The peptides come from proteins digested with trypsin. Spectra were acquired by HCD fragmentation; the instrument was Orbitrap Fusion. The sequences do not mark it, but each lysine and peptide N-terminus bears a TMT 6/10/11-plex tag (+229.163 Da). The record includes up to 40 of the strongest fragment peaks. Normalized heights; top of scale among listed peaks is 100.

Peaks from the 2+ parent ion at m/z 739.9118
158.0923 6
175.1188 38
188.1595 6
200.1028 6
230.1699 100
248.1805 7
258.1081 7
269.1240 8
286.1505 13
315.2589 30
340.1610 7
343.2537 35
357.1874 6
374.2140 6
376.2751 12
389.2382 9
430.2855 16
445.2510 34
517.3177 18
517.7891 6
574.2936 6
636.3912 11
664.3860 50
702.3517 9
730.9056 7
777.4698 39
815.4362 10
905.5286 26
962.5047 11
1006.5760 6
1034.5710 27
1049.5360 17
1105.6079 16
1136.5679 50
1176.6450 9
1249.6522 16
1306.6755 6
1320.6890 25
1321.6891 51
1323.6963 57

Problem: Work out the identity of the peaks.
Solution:
230.1699,intact tag
664.3860,b4
1136.5679,y10
777.4698,b5
175.1188,y1
343.2537,b1
445.2510,y4
315.2589,a1
1034.5710,b7
905.5286,b6
517.3177,b3
1049.5360,y9
430.2855,b2
1105.6079,b8
286.1505,y2-17
636.3912,a4
962.5047,y8
815.4362,y7
1176.6450,b9
702.3517,y6
730.9056,p-18^2+
258.1081,internal QE
574.2936,y5
200.1028,internal AQ
357.1874,y3-17
158.0923,y1-17
1006.5760,a7
374.2140,y3

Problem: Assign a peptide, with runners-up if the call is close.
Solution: {"LSSFLQEAAQR": "99%"}

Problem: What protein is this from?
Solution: Sarcolemmal membrane-associated protein (CG17494-RB, B5RJH6), residues 390 to 400 (other genes whose proteins hold it: 1).

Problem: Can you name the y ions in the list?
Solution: y1, y3, y4, y5, y6, y7, y8, y9 and y10.

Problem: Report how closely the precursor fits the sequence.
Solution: Calc. m/z 739.9119, error -0.1 ppm.